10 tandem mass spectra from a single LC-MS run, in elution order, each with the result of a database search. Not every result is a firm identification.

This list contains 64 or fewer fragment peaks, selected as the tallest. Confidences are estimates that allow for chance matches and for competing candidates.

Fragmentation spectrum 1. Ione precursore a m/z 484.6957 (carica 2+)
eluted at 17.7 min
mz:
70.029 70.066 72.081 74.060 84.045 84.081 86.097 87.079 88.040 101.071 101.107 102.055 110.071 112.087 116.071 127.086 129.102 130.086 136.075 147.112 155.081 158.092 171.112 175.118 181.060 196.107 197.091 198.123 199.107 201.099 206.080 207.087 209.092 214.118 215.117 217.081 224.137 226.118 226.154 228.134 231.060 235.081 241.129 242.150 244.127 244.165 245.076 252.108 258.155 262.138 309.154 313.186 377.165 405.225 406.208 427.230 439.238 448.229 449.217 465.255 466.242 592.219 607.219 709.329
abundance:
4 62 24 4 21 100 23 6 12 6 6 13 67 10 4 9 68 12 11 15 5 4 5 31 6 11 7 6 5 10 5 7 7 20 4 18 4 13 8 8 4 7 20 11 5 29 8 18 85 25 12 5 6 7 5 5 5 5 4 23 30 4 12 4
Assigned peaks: 70.066 = immonium P | 74.060 = immonium T | 84.081 = immonium K-NH3 | 88.040 = immonium D | 101.107 = immonium K | 129.102 = y1-H2O | 130.086 = y1-NH3 | 147.112 = y1 | 244.127 = y2-H2O | 262.138 = y2 | 377.165 = y3 | 592.219 = b5 | 607.219 = y5
Candidate peptides: {"FP(ox)TDDDDK": "weak"}

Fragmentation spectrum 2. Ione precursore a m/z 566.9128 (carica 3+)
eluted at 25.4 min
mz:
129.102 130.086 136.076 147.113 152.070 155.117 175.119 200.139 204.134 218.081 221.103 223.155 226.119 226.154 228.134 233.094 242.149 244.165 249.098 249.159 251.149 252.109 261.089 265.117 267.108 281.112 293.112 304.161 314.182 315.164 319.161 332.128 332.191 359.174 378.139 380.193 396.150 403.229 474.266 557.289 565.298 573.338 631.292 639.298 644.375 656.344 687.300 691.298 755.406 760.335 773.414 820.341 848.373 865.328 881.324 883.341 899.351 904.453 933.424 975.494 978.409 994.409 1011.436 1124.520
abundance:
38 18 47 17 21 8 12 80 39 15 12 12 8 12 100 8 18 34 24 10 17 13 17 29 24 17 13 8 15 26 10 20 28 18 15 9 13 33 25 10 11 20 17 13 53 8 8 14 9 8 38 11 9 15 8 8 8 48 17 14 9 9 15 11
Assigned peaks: 129.102 = y1-H2O | 130.086 = y1-NH3 | 136.076 = immonium Y | 147.113 = y1 | 265.117 = a2 | 293.112 = b2 | 319.161 = y3 | 848.373 = y7 | 994.409 = y8-NH3 | 1011.436 = y8 | 1124.520 = y9
Candidate peptides: {"YEEH(ox)LYERDEGDK": "very weak"}

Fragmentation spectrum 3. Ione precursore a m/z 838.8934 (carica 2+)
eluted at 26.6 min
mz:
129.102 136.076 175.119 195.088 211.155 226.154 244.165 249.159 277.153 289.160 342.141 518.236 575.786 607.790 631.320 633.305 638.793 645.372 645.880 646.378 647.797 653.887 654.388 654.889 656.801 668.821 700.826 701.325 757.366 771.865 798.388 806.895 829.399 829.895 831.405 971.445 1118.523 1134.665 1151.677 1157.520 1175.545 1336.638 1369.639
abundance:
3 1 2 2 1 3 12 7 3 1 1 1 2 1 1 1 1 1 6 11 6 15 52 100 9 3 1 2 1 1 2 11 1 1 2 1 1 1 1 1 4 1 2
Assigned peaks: 129.102 = y1-H2O | 136.076 = immonium Y | 226.154 = y2-H2O | 244.165 = y2 | 249.159 = a2 | 277.153 = b2 | 518.236 = y5 | 607.790 = y10(2+) | 631.320 = y6 | 668.821 = y12-CH4SO(2+) | 700.826 = y12(2+) | 701.325 = y12(2+) M+1 | 757.366 = y13(2+) | 806.895 = p-CH4SO(2+) | 829.895 = p-H2O(2+) | 1336.638 = y12-CH4SO
Candidate peptides: {"YIADK(cam)HNM(ox)LGGC(cam)PK": "very weak", "YIADKH(cam)NM(ox)LGGC(cam)PK": "very weak"}

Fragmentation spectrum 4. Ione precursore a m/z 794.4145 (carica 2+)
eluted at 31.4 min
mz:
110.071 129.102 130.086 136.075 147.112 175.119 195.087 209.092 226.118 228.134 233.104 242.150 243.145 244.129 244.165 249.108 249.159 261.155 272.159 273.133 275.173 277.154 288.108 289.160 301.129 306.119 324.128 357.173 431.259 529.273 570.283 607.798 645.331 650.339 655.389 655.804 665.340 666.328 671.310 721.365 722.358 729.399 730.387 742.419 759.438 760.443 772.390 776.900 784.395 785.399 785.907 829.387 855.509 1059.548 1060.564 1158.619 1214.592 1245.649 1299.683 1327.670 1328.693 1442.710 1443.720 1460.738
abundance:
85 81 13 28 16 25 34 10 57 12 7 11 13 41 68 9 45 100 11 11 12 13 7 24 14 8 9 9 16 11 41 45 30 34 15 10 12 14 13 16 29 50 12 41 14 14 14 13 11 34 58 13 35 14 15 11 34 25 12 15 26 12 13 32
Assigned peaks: 110.071 = immonium H | 129.102 = y1-H2O | 130.086 = y1-NH3 | 136.075 = immonium Y | 147.112 = y1 | 228.134 = b2 | 243.145 = y2-H2O | 244.129 = y2-NH3 | 261.155 = y2 | 272.159 = int GLT | 357.173 = b3 | 431.259 = y4 | 529.273 = y10-H2O(2+) | 570.283 = b10-H2O(2+) | 607.798 = b11(2+) | 666.328 = b5 | 721.365 = b13(2+) | 742.419 = y8-NH3 | 759.438 = y8 | 785.399 = p-H2O(2+) | 785.907 = p-NH3(2+) | 829.387 = b6 | 1214.592 = b11 | 1299.683 = a12 | 1327.670 = b12
Candidate peptides: {"LNERH(ox)YGGLTGLNK": "very weak"}

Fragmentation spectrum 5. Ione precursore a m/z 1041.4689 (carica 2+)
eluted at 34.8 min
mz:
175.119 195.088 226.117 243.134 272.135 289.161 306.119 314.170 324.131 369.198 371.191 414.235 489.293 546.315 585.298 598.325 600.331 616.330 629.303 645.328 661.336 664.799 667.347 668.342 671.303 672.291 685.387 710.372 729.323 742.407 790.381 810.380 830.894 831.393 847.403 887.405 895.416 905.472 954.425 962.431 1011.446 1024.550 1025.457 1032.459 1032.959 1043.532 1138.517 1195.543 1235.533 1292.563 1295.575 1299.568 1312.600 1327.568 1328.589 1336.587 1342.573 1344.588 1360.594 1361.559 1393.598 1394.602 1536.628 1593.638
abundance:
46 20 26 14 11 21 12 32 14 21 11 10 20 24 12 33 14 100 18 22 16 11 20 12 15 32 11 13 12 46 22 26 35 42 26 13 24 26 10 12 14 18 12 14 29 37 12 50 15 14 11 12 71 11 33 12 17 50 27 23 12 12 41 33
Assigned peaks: 175.119 = y1 | 546.315 = y3 | 661.336 = y4 | 672.291 = b5 | 830.894 = y12(2+) | 831.393 = y12(2+) M+1 | 847.403 = y6 | 895.416 = y13(2+) | 962.431 = y7 | 1032.459 = p-H2O(2+) | 1032.959 = p-NH3(2+) | 1235.533 = b9 | 1536.628 = b12
Candidate peptides: {"YEEHLYERDEGDK(cam)WR": "weak", "YEEHLYERDE(cam)GDKWR": "very weak", "YEEH(cam)LYERDEGDKWR": "very weak"}

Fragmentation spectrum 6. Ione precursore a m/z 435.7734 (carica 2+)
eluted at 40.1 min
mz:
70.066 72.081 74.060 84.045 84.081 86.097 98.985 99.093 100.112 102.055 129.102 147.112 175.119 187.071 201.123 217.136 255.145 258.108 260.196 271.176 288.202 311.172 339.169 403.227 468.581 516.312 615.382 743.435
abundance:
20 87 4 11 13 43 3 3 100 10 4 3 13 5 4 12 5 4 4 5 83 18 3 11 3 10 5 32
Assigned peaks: 72.081 = immonium V | 86.097 = immonium L/I | 175.119 = y1 | 271.176 = y2-NH3 | 288.202 = y2 | 403.227 = y3 | 516.312 = y4 | 615.382 = y5
Candidate peptides: {"AALVIDLR": "very strong"}
Modified residues: none
Calculated monoisotopic mass: 869.5335 Da

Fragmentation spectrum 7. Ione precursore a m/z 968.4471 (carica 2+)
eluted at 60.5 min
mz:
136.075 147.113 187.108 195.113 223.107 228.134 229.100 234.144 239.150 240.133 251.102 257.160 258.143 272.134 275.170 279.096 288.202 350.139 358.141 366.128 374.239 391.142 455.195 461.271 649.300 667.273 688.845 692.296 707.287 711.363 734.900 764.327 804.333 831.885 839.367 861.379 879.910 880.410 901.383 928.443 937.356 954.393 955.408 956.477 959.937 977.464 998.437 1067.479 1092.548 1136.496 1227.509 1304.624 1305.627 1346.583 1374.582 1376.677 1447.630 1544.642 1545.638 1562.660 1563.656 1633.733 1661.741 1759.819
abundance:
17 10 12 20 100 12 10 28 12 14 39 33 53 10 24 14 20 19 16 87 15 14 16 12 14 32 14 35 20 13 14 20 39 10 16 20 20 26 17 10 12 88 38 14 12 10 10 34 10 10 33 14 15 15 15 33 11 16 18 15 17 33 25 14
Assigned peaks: 136.075 = immonium Y | 147.113 = y1 | 257.160 = y2-H2O | 258.143 = y2-NH3 | 272.134 = b2 | 275.170 = y2 | 374.239 = y3 | 461.271 = y4 | 692.296 = b6 | 839.367 = b7 | 954.393 = b8 | 959.937 = p-NH3(2+) | 1067.479 = b9 | 1227.509 = b10 | 1346.583 = a11 | 1374.582 = b11 | 1544.642 = b13-H2O | 1545.638 = b13-NH3 | 1562.660 = b13 | 1563.656 = b13 M+1 | 1633.733 = a14 | 1661.741 = b14
Candidate peptides: {"RDAGYEFDIC(cam)FTSVQK": "very strong"}
Modified residues: carbamidomethylation on C10
Calculated monoisotopic mass: 1934.8833 Da

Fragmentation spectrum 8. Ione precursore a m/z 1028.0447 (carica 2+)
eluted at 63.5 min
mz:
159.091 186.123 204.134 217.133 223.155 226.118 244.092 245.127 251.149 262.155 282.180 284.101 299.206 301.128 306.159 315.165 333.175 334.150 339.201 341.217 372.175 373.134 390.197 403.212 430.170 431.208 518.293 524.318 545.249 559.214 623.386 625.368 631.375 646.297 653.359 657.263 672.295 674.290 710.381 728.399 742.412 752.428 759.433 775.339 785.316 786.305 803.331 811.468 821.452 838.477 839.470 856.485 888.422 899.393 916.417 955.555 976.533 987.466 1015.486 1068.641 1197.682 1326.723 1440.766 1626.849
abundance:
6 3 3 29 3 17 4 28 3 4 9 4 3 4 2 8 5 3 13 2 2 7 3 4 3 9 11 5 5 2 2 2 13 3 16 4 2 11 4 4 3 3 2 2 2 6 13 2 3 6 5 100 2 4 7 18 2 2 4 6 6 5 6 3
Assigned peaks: 159.091 = immonium W | 186.123 = y2-H2O | 204.134 = y2 | 217.133 = int PF-CO | 226.118 = int PQ | 244.092 = int NE | 245.127 = int PF | 282.180 = b3 | 299.206 = int IK(cam) | 301.128 = int WN | 315.165 = y3-H2O | 333.175 = y3 | 339.201 = int PQI | 372.175 = int EEI | 373.134 = int NEE | 430.170 = int WNE | 431.208 = int PFW | 518.293 = y4 | 524.318 = int PQIK(cam) | 545.249 = int PFWN | 559.214 = int WNEE | 631.375 = y5 | 653.359 = int PQIK(cam)E | 674.290 = int PFWNE | 710.381 = int PQIK(cam)EG | 742.412 = y6-NH3 | 759.433 = y6 | 803.331 = int PFWNEE | 838.477 = y7-H2O | 856.485 = y7 | 955.555 = y8 | 1068.641 = y9 | 1197.682 = y10 | 1326.723 = y11 | 1440.766 = y12 | 1626.849 = y13
Candidate peptides: {"ALPFWNEEIVPQIK(cam)EGK": "moderate"}

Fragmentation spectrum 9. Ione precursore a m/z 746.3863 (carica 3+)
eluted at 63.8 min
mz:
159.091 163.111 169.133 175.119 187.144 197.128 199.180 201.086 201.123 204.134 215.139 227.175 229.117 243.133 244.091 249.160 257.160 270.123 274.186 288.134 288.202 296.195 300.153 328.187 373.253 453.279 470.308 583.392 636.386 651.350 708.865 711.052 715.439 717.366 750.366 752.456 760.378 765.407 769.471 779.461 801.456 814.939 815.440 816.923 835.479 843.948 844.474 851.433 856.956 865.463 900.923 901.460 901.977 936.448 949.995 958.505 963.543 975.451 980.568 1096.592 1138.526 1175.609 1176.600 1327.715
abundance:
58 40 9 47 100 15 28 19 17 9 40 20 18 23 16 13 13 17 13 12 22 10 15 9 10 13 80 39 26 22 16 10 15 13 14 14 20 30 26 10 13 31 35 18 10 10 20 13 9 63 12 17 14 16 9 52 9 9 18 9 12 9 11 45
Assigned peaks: 159.091 = immonium W | 175.119 = y1 | 187.144 = a2 | 197.128 = b2-H2O | 215.139 = b2 | 257.160 = y2-NH3 | 274.186 = y2 | 296.195 = int PVV | 300.153 = int LDA | 328.187 = int VLD | 373.253 = y3 | 453.279 = y4-NH3 | 470.308 = y4 | 583.392 = y5 | 769.471 = y6 | 1327.715 = y11
Candidate peptides: {"TLWT(ph)VLDAIDQMWLPVVR via the M+1 peak": "strong"}
Modified residues: phosphorylation on T4
Calculated monoisotopic mass: 2235.1163 Da

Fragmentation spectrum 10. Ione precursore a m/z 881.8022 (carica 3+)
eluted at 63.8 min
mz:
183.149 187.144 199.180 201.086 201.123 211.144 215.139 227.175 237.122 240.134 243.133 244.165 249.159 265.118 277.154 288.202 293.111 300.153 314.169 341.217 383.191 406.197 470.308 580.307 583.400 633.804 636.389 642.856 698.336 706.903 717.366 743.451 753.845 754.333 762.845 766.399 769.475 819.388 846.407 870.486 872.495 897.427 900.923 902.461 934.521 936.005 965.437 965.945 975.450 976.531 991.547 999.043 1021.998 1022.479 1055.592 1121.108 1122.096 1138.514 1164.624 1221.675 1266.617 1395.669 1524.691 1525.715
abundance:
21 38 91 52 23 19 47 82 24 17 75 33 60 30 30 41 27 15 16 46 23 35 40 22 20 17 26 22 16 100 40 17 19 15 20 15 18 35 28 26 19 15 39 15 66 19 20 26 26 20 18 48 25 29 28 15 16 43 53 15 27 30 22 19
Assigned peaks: 201.086 = b2 | 300.153 = int LEG | 314.169 = b3 | 341.217 = int GAVL | 383.191 = b4-H2O | 706.903 = y12(2+) | 870.486 = y15(2+) | 934.521 = y17(2+) | 999.043 = y18(2+) | 1055.592 = y19(2+) | 1121.108 = y20(2+) | 1164.624 = y21(2+)
Candidate peptides: {"AEISMLEGAVLDIRYGVSRIAYSK via the M+2 peak": "strong"}
Modified residues: none
Calculated monoisotopic mass: 2640.3945 Da

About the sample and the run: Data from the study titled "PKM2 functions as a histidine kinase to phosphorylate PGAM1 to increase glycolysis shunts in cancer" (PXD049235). Origin (species): Homo sapiens. The study asks how PGAM1 activity is upregulated in tumour cells and shows that PKM2 acts as a histidine kinase that phosphorylates PGAM1 at H11, which requires prior Src-mediated Y119 phosphorylation. Proteolysis was carried out with trypsin. Mass spectrometer Q Exactive HF, fragmentation HCD.